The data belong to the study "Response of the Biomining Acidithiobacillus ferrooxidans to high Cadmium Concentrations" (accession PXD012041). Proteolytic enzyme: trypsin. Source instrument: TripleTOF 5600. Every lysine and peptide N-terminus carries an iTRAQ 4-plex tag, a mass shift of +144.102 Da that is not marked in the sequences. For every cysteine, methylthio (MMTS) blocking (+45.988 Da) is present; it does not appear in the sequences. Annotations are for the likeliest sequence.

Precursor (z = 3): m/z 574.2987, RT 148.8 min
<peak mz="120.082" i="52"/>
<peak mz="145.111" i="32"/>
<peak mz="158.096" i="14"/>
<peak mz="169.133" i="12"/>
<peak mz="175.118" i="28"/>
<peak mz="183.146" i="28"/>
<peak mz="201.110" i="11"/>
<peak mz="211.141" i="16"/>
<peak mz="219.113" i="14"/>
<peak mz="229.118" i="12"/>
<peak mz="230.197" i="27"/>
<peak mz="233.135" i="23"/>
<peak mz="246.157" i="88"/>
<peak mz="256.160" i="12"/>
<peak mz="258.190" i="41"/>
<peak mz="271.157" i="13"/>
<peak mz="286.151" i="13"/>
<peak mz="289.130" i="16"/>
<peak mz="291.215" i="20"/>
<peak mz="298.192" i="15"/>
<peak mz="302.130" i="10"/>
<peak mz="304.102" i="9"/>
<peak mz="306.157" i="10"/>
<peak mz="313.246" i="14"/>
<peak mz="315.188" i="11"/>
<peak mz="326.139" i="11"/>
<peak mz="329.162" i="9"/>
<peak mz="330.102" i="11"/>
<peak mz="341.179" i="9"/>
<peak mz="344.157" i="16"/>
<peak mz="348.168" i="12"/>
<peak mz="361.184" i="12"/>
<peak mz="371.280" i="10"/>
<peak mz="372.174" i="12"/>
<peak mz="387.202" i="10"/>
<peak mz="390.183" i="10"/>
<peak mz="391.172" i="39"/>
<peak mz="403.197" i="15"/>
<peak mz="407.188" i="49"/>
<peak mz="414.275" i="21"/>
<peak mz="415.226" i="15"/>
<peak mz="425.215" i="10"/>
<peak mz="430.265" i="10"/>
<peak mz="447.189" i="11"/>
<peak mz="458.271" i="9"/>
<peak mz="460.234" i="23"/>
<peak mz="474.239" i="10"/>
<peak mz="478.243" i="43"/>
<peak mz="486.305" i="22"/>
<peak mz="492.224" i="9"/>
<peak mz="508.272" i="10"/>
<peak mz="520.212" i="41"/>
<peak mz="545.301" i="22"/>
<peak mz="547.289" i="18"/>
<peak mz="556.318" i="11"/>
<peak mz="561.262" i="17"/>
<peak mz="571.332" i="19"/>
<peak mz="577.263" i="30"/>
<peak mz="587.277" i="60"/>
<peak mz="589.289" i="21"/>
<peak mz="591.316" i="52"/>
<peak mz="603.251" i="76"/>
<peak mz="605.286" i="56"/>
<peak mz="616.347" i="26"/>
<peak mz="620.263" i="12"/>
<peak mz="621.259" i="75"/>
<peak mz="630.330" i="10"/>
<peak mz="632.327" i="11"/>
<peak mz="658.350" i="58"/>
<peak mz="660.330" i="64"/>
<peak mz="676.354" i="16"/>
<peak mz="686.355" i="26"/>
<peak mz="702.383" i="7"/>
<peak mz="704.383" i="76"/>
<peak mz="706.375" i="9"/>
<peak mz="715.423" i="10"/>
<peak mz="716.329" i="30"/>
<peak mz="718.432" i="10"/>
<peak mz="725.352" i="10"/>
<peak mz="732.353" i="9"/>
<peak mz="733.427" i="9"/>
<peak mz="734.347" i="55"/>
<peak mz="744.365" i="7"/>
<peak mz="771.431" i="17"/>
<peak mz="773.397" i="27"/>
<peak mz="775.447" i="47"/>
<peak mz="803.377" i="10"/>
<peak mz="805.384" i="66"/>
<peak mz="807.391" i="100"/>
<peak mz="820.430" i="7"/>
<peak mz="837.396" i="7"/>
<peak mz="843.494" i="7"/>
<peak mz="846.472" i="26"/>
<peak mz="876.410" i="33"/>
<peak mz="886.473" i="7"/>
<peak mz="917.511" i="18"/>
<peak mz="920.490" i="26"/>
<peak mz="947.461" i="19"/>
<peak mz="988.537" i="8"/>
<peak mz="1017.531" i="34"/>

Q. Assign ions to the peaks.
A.
- y1 +R, 175.118
- y2 +A, 246.157
- y3 +D, 361.184
- y5 +EV, 589.289
- y6 +A, 660.330
- y7 +F, 807.391
- y8 +I, 920.490
- y9 +P, 1017.531
- y13^2, 732.353
- b1 +I, 258.190
- b2 +C, 407.188
- b4 +PT, 605.286
- y3-17, 344.157
- b4-18, 587.277
- b5-18, 686.355
- a1, 230.197
- imm F, 120.082

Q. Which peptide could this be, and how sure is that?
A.
1) ICPTVPIFAEVDAR [very strong, 99%]
Apparently also in the isolation window: MDETIAAAAILATMR, charge 3, m/z 574.63; its peaks: y2 306.157, b2 391.172, y4 478.243, b5 734.347, y7 775.447, b6 805.384, b8 947.461